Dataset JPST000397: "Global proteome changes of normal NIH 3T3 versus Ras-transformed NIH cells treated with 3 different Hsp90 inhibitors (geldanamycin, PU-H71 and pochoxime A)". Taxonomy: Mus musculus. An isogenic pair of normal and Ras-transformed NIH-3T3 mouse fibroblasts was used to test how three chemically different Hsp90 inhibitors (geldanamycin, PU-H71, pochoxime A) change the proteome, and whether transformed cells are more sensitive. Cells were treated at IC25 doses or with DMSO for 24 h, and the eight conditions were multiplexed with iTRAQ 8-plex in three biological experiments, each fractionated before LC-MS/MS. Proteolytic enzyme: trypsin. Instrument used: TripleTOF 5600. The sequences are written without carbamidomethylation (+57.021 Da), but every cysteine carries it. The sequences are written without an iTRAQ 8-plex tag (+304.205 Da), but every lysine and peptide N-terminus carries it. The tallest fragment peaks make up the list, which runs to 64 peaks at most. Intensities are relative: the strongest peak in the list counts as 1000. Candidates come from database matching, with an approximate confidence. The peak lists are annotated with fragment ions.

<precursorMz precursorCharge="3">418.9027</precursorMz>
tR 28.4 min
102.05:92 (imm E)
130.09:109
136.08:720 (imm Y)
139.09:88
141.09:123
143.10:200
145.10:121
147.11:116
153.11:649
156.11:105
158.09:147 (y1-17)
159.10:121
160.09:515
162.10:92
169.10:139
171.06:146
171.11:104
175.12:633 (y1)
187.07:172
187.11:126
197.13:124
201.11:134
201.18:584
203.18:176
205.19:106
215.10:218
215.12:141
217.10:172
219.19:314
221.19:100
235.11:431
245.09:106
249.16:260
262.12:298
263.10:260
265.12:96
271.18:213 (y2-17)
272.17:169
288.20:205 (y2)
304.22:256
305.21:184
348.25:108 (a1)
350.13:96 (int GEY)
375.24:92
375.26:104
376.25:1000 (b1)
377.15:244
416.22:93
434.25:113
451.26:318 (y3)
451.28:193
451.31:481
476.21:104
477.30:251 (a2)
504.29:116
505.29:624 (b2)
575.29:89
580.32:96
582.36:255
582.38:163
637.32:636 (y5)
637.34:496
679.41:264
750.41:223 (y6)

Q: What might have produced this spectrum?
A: AELGEYIR (0.99)